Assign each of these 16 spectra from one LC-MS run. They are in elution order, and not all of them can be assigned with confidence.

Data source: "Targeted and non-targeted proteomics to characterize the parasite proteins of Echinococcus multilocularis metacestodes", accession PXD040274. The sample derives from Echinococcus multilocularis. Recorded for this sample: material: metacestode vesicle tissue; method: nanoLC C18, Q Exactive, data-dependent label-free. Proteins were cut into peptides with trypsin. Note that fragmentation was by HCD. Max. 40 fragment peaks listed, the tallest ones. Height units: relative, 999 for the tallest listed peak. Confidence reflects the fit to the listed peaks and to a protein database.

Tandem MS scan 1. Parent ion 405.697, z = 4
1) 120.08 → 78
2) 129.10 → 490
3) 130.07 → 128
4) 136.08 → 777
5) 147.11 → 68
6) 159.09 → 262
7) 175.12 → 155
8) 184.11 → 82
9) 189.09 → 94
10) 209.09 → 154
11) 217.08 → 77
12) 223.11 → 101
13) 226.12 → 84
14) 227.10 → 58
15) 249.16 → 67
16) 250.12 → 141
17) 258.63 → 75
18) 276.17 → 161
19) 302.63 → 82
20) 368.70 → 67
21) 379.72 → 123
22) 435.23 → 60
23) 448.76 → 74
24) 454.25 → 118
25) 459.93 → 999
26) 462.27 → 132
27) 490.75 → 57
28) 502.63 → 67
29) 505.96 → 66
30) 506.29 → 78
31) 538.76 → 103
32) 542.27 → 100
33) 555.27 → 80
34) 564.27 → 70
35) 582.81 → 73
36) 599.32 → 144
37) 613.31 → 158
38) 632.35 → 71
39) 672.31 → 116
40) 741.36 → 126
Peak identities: imm(W) (159.09), y_1 (175.12), b_2-H2O (226.12), b_2-NH3 (227.10), y_6²⁺ (368.70), y_4 (462.27), y_9²⁺ (538.76), y_5 (599.32)
Suggested sequence: KDNWPENHHSTVR
Confidence: fairly high, 90%

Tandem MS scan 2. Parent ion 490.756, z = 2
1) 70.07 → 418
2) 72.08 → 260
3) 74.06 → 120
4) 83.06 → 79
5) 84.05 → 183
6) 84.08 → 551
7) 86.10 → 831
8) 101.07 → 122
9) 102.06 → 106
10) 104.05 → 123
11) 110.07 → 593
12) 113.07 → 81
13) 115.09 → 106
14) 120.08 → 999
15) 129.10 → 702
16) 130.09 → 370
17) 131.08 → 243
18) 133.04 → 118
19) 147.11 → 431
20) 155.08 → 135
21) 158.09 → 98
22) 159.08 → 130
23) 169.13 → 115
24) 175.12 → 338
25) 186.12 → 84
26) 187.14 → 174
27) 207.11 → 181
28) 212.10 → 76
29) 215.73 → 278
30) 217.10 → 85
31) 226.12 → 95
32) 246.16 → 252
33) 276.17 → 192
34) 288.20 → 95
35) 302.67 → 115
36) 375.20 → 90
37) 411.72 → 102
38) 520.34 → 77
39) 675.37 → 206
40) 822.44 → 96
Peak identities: imm(K-NH3) (84.08), imm(L/I) (86.10), imm(F) (120.08), y_1-H2O (129.10), y_1-NH3 (130.09), a_2 (131.08), y_1 (147.11), b_2 (159.08), y_7²⁺ (411.72), y_6 (675.37), y_7 (822.44)
Suggested sequence: ASFGKDLDK
Confidence: fairly high, 90%

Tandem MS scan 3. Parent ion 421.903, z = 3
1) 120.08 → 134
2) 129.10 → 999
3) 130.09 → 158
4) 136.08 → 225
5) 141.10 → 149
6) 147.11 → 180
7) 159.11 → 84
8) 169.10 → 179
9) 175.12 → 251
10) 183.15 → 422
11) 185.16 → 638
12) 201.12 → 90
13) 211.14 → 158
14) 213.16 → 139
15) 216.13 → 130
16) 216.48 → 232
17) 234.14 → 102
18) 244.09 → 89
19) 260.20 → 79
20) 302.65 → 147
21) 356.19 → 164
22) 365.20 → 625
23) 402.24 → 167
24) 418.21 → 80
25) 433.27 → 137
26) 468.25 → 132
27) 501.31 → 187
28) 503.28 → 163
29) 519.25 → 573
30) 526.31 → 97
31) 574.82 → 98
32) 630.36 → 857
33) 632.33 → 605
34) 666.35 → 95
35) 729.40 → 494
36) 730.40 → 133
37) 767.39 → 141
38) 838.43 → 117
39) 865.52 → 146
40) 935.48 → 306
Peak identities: y_1-H2O (129.10), y_1-NH3 (130.09), imm(Y) (136.08), y_1 (147.11), b_2 (201.12), y_2 (260.20), y_8²⁺ (468.25), y_4 (503.28), y_5 (666.35), y_6 (767.39), y_7 (838.43), y_8 (935.48)
Suggested sequence: LSKPATYDQIK
Confidence: high, 99%

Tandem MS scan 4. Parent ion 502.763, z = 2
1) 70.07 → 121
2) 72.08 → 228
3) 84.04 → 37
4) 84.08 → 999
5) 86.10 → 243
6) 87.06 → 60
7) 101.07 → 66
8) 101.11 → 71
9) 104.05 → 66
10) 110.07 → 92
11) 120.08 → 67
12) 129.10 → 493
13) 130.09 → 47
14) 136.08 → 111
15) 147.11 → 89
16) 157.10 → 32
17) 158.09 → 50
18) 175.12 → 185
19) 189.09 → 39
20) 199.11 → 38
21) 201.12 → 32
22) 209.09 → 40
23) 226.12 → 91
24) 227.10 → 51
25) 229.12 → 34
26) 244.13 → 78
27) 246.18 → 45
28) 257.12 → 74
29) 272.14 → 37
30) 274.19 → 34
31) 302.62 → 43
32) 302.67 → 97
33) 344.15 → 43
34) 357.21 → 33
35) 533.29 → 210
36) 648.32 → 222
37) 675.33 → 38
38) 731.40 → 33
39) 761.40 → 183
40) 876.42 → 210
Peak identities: imm(K-NH3) (84.08), imm(L/I) (86.10), imm(N) (87.06), a_1 (101.11), imm(M) (104.05), y_1-NH3 (158.09), y_1 (175.12), b_2-H2O (226.12), b_2-NH3 (227.10), b_2 (244.13), y_2-NH3 (272.14), DID internal (344.15), b_3 (357.21), y_4 (533.29), y_5 (648.32), y_6 (761.40), y_7 (876.42)
Suggested sequence: KDIDMLNR
Confidence: high, 99%

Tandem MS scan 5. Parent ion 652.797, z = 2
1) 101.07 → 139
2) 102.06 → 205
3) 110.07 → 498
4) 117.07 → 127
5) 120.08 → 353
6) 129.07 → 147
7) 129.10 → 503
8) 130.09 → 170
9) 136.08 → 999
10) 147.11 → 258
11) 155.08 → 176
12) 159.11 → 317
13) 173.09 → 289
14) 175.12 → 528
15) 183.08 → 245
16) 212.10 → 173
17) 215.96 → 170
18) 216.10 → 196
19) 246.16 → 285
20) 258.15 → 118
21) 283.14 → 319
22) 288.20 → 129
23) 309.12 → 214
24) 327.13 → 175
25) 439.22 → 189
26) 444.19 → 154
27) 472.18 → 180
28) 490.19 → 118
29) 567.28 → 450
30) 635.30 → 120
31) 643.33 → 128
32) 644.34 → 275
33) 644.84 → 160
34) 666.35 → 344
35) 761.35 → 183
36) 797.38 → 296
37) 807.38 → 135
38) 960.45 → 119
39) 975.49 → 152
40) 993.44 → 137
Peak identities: AG-CO internal (101.07), a_1 (102.06), AG internal (129.07), y_1-H2O (129.10), y_1-NH3 (130.09), imm(Y) (136.08), y_1 (147.11), a_2 (173.09), b_2-H2O (183.08), AGS internal (216.10), y_2-H2O (258.15), b_4-H2O (327.13), y_3 (439.22), y_5 (567.28), y_6 (666.35), y_7 (797.38), y_8 (960.45)
Suggested sequence: EAGSYMVGAYEK
Confidence: high, 99%

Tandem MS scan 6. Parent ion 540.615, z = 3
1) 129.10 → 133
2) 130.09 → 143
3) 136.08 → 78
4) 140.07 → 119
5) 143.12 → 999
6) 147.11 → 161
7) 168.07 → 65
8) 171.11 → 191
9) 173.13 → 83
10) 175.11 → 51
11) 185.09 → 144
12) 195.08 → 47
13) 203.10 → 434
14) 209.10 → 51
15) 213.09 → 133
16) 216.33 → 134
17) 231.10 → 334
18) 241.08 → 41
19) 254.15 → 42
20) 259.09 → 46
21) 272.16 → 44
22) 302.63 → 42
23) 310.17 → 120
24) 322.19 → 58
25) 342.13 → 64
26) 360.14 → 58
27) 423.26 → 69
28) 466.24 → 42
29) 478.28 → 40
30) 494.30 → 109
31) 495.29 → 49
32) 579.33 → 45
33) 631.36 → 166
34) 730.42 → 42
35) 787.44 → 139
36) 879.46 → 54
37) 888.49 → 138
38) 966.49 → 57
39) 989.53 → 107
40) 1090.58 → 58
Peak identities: y_1-H2O (129.10), y_1-NH3 (130.09), imm(Y) (136.08), a_2 (143.12), y_1 (147.11), b_2 (171.11), TT-CO internal (175.11), TT-H2O internal (185.09), TT internal (203.10), HA internal (209.10), TE-H2O internal (213.09), TE internal (231.10), EE-H2O internal (241.08), b_3-H2O (254.15), EE internal (259.09), b_3 (272.16), y_2 (310.17), HAL internal (322.19), y_3 (423.26), y_4 (494.30), y_5 (631.36), y_6 (730.42), y_7 (787.44), y_8 (888.49), y_9 (989.53), y_10 (1090.58)
Suggested sequence: GITEETTTGVHALYK
Confidence: high, 99%

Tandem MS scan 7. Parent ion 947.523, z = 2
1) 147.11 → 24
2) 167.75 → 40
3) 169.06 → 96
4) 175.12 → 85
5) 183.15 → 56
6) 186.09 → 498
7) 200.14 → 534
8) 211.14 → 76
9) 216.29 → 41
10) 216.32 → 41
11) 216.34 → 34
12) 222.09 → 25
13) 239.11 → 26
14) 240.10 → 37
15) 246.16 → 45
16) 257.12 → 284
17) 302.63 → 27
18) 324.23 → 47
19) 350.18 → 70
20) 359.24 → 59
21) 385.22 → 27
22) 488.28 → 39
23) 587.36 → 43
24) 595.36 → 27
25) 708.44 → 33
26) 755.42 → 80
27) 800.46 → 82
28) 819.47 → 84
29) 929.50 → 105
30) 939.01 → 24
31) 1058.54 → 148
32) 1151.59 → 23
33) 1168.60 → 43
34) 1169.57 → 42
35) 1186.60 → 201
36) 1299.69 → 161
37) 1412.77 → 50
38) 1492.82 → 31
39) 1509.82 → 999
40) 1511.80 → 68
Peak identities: b_2-NH3 (169.06), y_1 (175.12), PL-CO internal (183.15), b_2 (186.09), AK internal (200.14), PL internal (211.14), b_3-H2O (239.11), b_3-NH3 (240.10), y_2 (246.16), b_3 (257.12), PLL internal (324.23), y_3 (359.24), b_4 (385.22), y_4 (488.28), y_5 (587.36), b_6 (595.36), b_7 (708.44), y_13²⁺ (755.42), y_7 (800.46), y_14²⁺ (819.47), y_8 (929.50), precursor-NH3²⁺ (939.01), y_9 (1058.54), y_10-H2O (1168.60), y_10-NH3 (1169.57), y_10 (1186.60), y_11 (1299.69), y_12 (1412.77), y_13-NH3 (1492.82), y_13 (1509.82)
Suggested sequence: GQAKPLLQEENVVEIAR
Confidence: high, 99%

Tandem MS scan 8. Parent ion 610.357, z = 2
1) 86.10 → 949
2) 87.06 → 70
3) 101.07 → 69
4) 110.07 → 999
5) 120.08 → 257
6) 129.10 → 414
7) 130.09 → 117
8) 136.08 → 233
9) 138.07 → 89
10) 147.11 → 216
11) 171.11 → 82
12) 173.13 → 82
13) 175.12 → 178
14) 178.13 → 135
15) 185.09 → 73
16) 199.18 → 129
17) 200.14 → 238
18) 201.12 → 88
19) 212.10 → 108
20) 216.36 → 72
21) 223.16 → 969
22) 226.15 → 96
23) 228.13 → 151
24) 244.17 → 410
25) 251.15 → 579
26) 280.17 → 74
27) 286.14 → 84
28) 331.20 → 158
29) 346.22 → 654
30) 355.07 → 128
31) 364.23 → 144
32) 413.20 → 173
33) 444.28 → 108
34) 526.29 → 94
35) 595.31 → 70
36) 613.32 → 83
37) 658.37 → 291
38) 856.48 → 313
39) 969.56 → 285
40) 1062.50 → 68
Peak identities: imm(L/I) (86.10), imm(H) (110.07), y_1-H2O (129.10), y_1-NH3 (130.09), y_1 (147.11), SL-CO internal (173.13), PS internal (185.09), SL internal (201.12), a_2 (223.16), y_2-H2O (226.15), y_2 (244.17), b_2 (251.15), y_3 (331.20), b_3-H2O (346.22), b_3 (364.23), PSLD internal (413.20), y_4 (444.28), PSLDL internal (526.29), PSLDLS internal (613.32), y_8 (856.48), y_9 (969.56)
Suggested sequence: HILPSLDLSPK
Confidence: high, 99%

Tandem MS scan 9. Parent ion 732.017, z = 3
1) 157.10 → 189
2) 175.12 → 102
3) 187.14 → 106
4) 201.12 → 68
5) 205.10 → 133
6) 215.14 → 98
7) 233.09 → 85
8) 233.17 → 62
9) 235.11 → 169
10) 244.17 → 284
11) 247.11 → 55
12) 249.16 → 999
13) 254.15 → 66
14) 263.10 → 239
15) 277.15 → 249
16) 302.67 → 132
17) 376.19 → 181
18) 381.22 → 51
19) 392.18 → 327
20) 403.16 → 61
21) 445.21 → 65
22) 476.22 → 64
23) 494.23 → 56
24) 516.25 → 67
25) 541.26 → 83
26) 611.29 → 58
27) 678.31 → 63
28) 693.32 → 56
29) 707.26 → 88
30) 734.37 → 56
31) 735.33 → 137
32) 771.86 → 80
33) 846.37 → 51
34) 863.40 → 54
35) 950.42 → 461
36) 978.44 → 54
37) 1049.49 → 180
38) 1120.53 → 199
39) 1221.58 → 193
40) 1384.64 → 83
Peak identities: LS internal (201.12), AY internal (235.11), y_2 (244.17), a_2 (249.16), DF internal (263.10), b_2 (277.15), LDF internal (376.19), y_3 (381.22), b_3 (392.18), y_9-H2O²⁺ (516.25), y_4 (541.26), y_11²⁺ (611.29), y_5 (678.31), y_6 (735.33), y_14²⁺ (771.86), y_7-NH3 (846.37), y_7 (863.40), y_8 (950.42), y_9 (1049.49), y_10 (1120.53), y_11 (1221.58), y_12 (1384.64)
Suggested sequence: YLDFLSAYTAVSQGHC[+57.0215]HPK
Confidence: high, 99%

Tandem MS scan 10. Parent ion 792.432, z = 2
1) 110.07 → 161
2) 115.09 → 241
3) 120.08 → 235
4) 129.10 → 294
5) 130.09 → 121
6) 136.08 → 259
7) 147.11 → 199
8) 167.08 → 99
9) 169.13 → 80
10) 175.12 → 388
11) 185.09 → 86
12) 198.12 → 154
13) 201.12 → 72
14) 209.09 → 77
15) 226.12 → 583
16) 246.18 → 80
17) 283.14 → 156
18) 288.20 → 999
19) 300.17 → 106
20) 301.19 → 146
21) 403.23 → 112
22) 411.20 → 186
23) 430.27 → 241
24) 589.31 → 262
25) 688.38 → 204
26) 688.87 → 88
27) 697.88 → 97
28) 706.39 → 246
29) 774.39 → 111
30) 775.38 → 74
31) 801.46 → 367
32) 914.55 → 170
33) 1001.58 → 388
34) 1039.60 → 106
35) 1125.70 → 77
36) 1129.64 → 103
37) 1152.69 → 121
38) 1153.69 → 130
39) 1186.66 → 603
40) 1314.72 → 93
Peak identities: y_1 (175.12), PQ-CO internal (198.12), SI internal (201.12), PQ internal (226.12), PQG internal (283.14), y_2 (288.20), y_3 (403.23), PQGQ internal (411.20), y_4 (589.31), y_5 (688.38), y_12-NH3²⁺ (697.88), y_12²⁺ (706.39), y_6 (801.46), y_7 (914.55), y_8 (1001.58), y_9 (1129.64), y_10 (1186.66), y_11 (1314.72)
Suggested sequence: ATPQGQSILVWDLR
Confidence: high, 99%

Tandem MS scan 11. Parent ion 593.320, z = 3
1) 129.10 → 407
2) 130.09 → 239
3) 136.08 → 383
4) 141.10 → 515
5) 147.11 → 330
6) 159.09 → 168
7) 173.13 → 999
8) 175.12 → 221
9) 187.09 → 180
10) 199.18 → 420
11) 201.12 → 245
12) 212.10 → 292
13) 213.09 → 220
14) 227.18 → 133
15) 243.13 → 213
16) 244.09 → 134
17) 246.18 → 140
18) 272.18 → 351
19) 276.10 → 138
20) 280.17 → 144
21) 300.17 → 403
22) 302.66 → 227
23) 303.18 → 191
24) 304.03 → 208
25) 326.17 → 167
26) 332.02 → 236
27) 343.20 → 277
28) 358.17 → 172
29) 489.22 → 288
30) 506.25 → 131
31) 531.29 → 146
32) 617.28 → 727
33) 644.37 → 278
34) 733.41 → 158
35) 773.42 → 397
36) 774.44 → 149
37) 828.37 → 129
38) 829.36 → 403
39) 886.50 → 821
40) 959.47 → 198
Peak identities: y_1-H2O (129.10), y_1-NH3 (130.09), imm(Y) (136.08), y_1 (147.11), a_2 (173.13), b_2 (201.12)
Suggested sequence: SILELQHLTAFYTNK
Confidence: low, 60%
Competing matches: something else (low, 40%)

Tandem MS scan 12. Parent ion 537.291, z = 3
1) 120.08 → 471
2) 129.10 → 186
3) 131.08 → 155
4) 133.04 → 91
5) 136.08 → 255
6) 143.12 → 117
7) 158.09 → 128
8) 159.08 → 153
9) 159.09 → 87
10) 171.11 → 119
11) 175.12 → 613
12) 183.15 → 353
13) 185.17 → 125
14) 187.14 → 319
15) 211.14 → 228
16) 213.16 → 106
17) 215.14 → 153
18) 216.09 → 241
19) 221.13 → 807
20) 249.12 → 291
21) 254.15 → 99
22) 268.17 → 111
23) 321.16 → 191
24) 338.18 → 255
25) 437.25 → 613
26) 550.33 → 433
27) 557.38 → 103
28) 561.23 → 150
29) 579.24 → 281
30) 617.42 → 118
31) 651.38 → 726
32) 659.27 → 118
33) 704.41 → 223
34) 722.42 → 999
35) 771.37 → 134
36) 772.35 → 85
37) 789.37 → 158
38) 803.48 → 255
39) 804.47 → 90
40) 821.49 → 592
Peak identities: imm(F) (120.08), imm(Y) (136.08), VA-CO internal (143.12), y_1-NH3 (158.09), VA internal (171.11), y_1 (175.12), PI-CO internal (183.15), IV-CO internal (185.17), TL-CO internal (187.14), PI internal (211.14), IV internal (213.16), TL internal (215.14), a_2 (221.13), b_2 (249.12), y_2-NH3 (321.16), y_2 (338.18), y_3 (437.25), y_4 (550.33), b_5-H2O (561.23), b_5 (579.24), y_5 (651.38), b_6-NH3 (659.27), y_6-H2O (704.41), y_6 (722.42), b_7-H2O (771.37), b_7-NH3 (772.35), b_7 (789.37), y_7-H2O (803.48), y_7 (821.49)
Suggested sequence: TFENSPIVATLVYR
Confidence: high, 99%

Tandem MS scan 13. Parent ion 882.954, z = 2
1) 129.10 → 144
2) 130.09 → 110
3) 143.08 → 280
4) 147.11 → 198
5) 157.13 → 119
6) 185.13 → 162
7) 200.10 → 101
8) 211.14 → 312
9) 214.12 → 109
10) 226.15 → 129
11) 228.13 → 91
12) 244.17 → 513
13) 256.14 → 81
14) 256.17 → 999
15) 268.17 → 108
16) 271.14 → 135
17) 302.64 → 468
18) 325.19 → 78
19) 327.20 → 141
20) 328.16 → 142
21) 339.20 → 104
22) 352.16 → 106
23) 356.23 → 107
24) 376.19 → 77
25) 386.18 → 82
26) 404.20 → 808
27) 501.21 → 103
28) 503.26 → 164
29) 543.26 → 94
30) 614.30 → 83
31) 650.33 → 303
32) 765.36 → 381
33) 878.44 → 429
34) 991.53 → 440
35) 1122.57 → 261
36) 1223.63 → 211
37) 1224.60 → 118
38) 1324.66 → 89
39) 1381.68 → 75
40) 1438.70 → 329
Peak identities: y_1-H2O (129.10), y_1-NH3 (130.09), b_2 (143.08), y_1 (147.11), AL-CO internal (157.13), AL internal (185.13), y_2-H2O (226.15), y_2 (244.17), b_3 (256.17), b_4 (327.20), IDF internal (376.19), y_3-H2O (386.18), y_3 (404.20), y_4 (503.26), y_5 (650.33), y_6 (765.36), y_7 (878.44), y_8 (991.53), y_9 (1122.57), y_11 (1324.66), y_12 (1381.68), y_13 (1438.70)
Suggested sequence: AALAGGTTMIIDFVC[+57.0215]PK
Confidence: high, 99%

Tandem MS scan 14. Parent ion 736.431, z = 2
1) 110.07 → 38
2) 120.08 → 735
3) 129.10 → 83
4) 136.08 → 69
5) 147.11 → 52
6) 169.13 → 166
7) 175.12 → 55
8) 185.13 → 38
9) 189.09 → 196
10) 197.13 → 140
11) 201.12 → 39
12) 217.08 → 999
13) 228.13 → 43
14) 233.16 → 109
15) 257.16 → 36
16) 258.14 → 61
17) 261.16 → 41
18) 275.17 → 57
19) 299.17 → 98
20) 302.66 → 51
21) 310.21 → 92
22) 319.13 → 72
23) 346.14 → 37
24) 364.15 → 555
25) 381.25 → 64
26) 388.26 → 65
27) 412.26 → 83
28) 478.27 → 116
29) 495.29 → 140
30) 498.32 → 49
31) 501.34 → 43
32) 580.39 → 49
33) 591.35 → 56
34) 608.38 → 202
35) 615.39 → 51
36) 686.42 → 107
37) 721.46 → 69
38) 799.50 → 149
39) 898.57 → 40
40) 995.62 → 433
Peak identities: imm(F) (120.08), y_1-H2O (129.10), y_1 (147.11), PV-CO internal (169.13), LA internal (185.13), a_2 (189.09), PV internal (197.13), b_2 (217.08), NI internal (228.13), FL-CO internal (233.16), y_2-H2O (257.16), y_2-NH3 (258.14), FL internal (261.16), y_2 (275.17), LAN internal (299.17), LPV internal (310.21), b_3-H2O (346.14), b_3 (364.15), PVLA internal (381.25), y_3 (388.26), LANI internal (412.26), PVLAN internal (495.29), y_4 (501.34), PVLANI internal (608.38), y_5 (615.39), y_6 (686.42), y_7 (799.50), y_8 (898.57), y_9 (995.62)
Suggested sequence: SEFLPVLANIIQK
Confidence: high, 99%

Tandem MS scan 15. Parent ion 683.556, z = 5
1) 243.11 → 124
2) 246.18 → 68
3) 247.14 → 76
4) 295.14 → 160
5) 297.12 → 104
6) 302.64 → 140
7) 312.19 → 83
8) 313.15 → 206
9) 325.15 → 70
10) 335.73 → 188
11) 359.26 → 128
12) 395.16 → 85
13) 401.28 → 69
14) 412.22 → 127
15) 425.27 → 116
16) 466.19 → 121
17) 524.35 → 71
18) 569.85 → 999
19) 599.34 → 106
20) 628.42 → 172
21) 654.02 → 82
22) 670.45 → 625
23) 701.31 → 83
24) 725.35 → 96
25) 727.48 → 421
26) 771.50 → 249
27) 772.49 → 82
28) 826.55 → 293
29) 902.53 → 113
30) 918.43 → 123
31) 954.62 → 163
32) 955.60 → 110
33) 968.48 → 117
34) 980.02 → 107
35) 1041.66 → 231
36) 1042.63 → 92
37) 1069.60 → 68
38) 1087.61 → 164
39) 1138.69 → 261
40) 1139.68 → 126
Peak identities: QGG internal (243.11), y_2 (246.18), PTI internal (312.19), b_3-H2O (325.15), y_6²⁺ (335.73), y_3 (359.26), PTIL internal (425.27), PTILV internal (524.35), y_12-H2O²⁺ (599.34), y_6 (670.45), b_7 (701.31), b_13-H2O²⁺ (725.35), y_7 (771.50), y_8 (902.53), b_17-H2O²⁺ (918.43), b_18-NH3²⁺ (968.48), y_11-H2O (1069.60), y_11 (1087.61)
Suggested sequence: QVDSAAELFQHLQSGQNVFVQGGAMTPTILVK
Confidence: low, 60%
Competing matches: something else (low, 40%)

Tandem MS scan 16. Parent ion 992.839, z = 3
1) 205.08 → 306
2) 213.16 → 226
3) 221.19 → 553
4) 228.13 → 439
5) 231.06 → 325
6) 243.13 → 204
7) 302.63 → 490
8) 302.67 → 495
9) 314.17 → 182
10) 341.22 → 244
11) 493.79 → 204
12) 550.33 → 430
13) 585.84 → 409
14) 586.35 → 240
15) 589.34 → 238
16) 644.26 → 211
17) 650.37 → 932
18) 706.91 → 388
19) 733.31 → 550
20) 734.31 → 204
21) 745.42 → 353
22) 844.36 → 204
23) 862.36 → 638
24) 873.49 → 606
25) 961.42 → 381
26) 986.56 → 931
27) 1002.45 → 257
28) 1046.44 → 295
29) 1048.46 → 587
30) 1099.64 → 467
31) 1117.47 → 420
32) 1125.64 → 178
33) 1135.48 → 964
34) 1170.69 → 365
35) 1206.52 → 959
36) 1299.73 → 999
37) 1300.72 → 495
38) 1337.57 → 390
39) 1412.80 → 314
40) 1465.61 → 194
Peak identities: y_2 (205.08), IV internal (213.16), VQ internal (228.13), DD internal (231.06), LE internal (243.13), LAE internal (314.17), VQI internal (341.22), b_9²⁺ (493.79), b_10²⁺ (550.33), b_11²⁺ (585.84), b_5 (589.34), b_12²⁺ (650.37), b_13²⁺ (706.91), y_6 (733.31), b_7 (745.42), y_7 (862.36), b_8 (873.49), y_8 (961.42), b_9 (986.56), y_9 (1048.46), b_10 (1099.64), y_10-H2O (1117.47), y_10 (1135.48), b_11 (1170.69), y_11 (1206.52), b_12 (1299.73), y_12 (1337.57), b_13 (1412.80), y_13 (1465.61)
Suggested sequence: KAFLEGVQILAEIVQMASSVERQEDDA
Confidence: high, 99%